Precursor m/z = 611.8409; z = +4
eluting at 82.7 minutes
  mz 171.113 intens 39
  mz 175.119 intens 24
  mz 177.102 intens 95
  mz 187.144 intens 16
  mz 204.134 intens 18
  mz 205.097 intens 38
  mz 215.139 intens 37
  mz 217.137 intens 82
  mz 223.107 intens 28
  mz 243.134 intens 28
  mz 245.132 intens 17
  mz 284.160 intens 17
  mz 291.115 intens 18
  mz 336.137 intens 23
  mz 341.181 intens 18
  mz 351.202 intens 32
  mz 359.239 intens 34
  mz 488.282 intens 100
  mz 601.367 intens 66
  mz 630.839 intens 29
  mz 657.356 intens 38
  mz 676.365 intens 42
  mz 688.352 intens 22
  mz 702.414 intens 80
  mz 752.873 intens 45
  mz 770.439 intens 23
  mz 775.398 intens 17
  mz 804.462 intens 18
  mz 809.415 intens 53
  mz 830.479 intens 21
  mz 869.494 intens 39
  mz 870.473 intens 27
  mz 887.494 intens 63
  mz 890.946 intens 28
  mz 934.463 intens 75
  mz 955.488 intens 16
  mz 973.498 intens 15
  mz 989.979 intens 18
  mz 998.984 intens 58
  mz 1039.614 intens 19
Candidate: VATSIYGTIKPDPTLGQTIEIAR (90%)
Modified residues: none | Molecular formula: C109H182N28O35 | Monoisotopic mass: 2443.3322 Da | Error: +0.9 ppm | Share of listed intensity explained: 36% | Cleavages seen: 9 of 22 | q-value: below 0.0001 | Protein match: Aldehyde-alcohol dehydrogenase (adhE, A0AAX1K2M4) | Position in protein: 519-541 | Species: Streptococcus mutans | Neutral mass: 2443.334 Da | Residues the ladder does not order: V1-A2, T3-P11, D12-L15, I21-A22
Fragment assignments: 488.28 y4, 702.41 y6, 601.37 y5, 887.49 y8, 171.11 b2, 657.36 y12^2, 359.24 y3, 870.47 y8-NH3, 175.12 y1, 830.48 y7, 341.18 b4-H2O, 775.40 b8-H2O
Likely co-fragmented peptide: GFMIESYLEDGRQDKPEVFGK/4 at m/z 612.05, with 204.13 y2, 205.10 b2, 336.14 b3, 351.20 y3, 676.37 y6, 804.46 y7

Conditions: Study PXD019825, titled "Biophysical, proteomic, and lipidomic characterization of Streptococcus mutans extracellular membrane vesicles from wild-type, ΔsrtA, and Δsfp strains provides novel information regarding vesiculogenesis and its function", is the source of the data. The sample under study is from Streptococcus mutans serotype C. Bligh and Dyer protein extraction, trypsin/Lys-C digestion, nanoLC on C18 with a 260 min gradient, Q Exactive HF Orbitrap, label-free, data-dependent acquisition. Conditions of this sample: material: cytoplasmic membrane; medium: Terleckyj defined medium; genotype: sfp deletion. Proteolysis: trypsin. The spectra were recorded on Q Exactive HF.